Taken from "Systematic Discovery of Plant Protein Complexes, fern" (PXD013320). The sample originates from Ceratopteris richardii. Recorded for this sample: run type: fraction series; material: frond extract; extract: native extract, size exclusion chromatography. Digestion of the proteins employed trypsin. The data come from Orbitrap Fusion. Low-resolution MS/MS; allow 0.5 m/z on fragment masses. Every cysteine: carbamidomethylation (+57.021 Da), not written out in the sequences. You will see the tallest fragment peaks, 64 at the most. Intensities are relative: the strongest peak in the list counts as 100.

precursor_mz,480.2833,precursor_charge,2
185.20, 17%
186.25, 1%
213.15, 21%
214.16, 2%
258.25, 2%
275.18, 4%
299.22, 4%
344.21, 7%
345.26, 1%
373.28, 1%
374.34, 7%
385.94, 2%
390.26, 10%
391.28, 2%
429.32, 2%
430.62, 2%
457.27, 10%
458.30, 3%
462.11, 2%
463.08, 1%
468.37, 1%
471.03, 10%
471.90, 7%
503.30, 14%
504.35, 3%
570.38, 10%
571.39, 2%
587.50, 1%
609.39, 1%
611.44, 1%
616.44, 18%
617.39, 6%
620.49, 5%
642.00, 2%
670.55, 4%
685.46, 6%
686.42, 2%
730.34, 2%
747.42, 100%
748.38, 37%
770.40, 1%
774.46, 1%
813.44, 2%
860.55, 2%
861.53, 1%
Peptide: VIMLLDQK (confidence 0.99)
Formula: C43H78N10O12S | Bonds covered: 7 of 7 | Order taken from the database: none
Fragment ions:
185.20, 17% a2
186.25, 1% ?
213.15, 21% b2
214.16, 2% ?
258.25, 2% y2-NH3
275.18, 4% y2
299.22, 4% ?
344.21, 7% b3
345.26, 1% ?
373.28, 1% ?
374.34, 7% y6(2+)
385.94, 2% ?
390.26, 10% y3
391.28, 2% y3 13C
429.32, 2% ?
430.62, 2% ?
457.27, 10% b4
458.30, 3% b4 13C
462.11, 2% ?
463.08, 1% ?
468.37, 1% ?
471.03, 10% precursor-H2O(2+)
471.90, 7% ?
503.30, 14% y4
504.35, 3% y4 13C
570.38, 10% b5
571.39, 2% b5 13C
587.50, 1% ?
609.39, 1% ?
611.44, 1% ?
616.44, 18% y5
617.39, 6% y5 13C
620.49, 5% ?
642.00, 2% ?
670.55, 4% ?
685.46, 6% b6
686.42, 2% b6 13C
730.34, 2% ?
747.42, 100% y6
748.38, 37% y6 13C
770.40, 1% ?
774.46, 1% ?
813.44, 2% b7
860.55, 2% y7
861.53, 1% y7 13C